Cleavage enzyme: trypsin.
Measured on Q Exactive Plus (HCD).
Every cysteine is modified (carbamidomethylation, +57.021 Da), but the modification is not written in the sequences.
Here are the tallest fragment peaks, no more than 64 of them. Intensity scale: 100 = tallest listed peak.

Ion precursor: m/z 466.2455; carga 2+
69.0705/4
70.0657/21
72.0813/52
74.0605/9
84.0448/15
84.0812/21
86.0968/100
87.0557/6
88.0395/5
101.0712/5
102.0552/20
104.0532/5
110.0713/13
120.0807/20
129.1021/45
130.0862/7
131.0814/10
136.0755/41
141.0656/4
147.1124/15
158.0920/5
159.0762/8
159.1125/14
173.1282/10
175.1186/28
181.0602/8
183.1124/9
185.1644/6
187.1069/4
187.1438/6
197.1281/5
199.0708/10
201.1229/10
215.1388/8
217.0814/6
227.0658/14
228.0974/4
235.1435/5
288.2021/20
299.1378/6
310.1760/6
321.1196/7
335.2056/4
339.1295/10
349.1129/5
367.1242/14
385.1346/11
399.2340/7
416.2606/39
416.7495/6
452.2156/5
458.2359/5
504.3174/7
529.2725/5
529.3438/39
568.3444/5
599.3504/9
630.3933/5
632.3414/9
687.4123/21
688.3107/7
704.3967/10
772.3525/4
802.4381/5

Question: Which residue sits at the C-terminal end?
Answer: Arginine, symbol R.

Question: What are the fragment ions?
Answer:
mz,ion
74.0605,imm. T
84.0448,imm. E-18
86.0968,imm. L/I
88.0395,imm. D
101.0712,imm. Q
102.0552,a(1)
158.0920,y(1)-17
175.1186,y(1)
217.0814,a(2)
227.0658,b(2)-18
288.2021,y(2)
335.2056,y(6)-18^2+
385.1346,b(4)-18
399.2340,y(3)-17
416.2606,y(3)
529.3438,y(4)
630.3933,y(5)
687.4123,y(6)
802.4381,y(7)

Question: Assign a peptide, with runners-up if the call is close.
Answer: EDGTLQLR
ID confidence: confident, 99%

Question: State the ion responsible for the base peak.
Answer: m/z 86.0968, ion imm. L/I, the immonium ion of leucine or isoleucine.

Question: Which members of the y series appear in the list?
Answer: y1, y2, y3, y4, y5, y6 and y7.

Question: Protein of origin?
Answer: Contactin-associated protein 1 (Cntnap1, O54991), residues 1115 to 1122.

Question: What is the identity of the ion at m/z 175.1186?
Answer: m/z 175.1186 represents y(1), namely the last residue (R), charge 1+.